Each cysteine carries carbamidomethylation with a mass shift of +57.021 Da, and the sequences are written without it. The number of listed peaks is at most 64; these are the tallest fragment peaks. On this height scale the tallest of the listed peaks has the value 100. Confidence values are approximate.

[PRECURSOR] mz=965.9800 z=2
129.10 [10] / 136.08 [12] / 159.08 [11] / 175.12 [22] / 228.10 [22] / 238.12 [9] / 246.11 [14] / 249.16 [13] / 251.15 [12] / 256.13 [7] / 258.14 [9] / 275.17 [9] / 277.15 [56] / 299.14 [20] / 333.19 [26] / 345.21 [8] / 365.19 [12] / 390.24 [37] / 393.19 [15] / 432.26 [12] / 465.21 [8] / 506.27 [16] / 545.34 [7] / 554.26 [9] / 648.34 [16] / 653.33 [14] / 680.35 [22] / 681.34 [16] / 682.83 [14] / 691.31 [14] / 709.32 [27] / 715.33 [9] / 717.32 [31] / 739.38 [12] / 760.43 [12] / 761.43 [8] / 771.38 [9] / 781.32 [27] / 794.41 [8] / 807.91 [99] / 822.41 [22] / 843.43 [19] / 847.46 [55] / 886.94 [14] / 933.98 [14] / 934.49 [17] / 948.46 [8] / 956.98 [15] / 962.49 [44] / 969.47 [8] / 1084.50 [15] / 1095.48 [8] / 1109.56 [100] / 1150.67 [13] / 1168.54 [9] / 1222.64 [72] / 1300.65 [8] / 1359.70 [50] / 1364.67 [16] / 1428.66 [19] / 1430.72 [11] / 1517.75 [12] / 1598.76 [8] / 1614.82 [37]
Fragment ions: {"y10+": 1109.56, "y15++": 807.91, "y11+": 1222.64, "y8+": 847.46, "y12+": 1359.70, "y9+": 962.49, "y15+": 1614.82, "b8+": 709.32, "y3+": 333.19, "y1+": 175.12, "b3-H2O+": 228.10, "b9+": 822.41, "y12++": 680.35, "b4-H2O+": 299.14, "y16++": 843.43, "PSAHL internal": 506.27, "PSAH internal": 393.19, "b11+": 1084.50, "precursor-H2O++": 956.98, "b3+": 246.11, "b8-H2O+": 691.31, "y17++": 886.94, "HL internal": 251.15, "y14+": 1517.75, "y4+": 432.26, "y7+": 760.43, "b2+": 159.08, "y13+": 1430.72, "b7-H2O+": 554.26, "VSA internal": 258.14, "SAP-H2O internal": 238.12, "b10+": 969.47, "a9+": 794.41, "SAP internal": 256.13, "y5+": 545.34}
Plausible peptides: {"SASAPSAHLFDSSQLVSAR": "99%"}
Modifications: none
Formula: C82H131N25O29
Theoretical neutral mass: 1929.9545 Da
Precursor error: -4.7 ppm
Bonds covered: 15 of 18
Neutral mass: 1929.945 Da
Stretches of unproven order: S1-A2, S13-Q14, S17-A18

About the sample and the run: The sample comes from Homo sapiens. Recorded for this sample: run type: fraction series; strain: HEK293; material: cells; dose: 250 µg peptide; fraction: 06. The proteins were cleaved with trypsin. Peptide fragmentation: HCD.